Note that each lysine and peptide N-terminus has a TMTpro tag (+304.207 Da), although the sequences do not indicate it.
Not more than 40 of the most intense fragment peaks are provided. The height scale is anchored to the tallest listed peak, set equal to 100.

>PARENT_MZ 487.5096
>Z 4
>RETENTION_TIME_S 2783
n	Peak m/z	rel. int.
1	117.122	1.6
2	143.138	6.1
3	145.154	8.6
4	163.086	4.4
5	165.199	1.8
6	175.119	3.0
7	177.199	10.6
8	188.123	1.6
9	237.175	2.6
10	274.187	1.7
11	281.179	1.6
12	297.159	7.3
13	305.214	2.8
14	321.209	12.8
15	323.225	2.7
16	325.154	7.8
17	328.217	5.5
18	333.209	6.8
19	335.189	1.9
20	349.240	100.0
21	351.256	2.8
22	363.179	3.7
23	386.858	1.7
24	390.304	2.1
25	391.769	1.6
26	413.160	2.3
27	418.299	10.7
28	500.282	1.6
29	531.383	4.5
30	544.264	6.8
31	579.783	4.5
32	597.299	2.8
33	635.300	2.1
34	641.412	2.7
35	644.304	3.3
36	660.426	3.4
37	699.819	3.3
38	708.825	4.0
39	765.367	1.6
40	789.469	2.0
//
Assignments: 418.299 b1, 544.264 y10++, 579.783 y11++, 531.383 b2, 708.825 y13++, 660.426 b3, 699.819 y13-H2O++, 644.304 y12++, 175.119 y1, 305.214 intact tag, 390.304 a1, 635.300 y12-H2O++, 789.469 b4, 274.187 y2
Interpretation: IIEEAPAPGINPEVR with a calcium ion in place of two protons (+37.947 Da); the site is not settled (0.90)
Protein match: Methylcrotonoyl-CoA carboxylase subunit alpha, mitochondrial (Mccc1, Q99MR8)

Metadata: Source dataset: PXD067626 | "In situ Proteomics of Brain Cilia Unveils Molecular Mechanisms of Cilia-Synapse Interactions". The sample was prepared from Mus musculus. Proximity biotinylation with an Arl13b-TurboID knock-in mouse was used to map the proteome of primary cilia in brain and compare it with kidney cilia. Streptavidin-enriched biotinylated proteins from TurboID and control tissues were quantified by multiplexed TMTpro proteomics after high-pH fractionation. Conditions of this sample: extract: streptavidin-enriched biotinylated proteins; fraction: fraction 2. Enzymatic digestion was performed using trypsin. MS2 fragmentation method: HCD.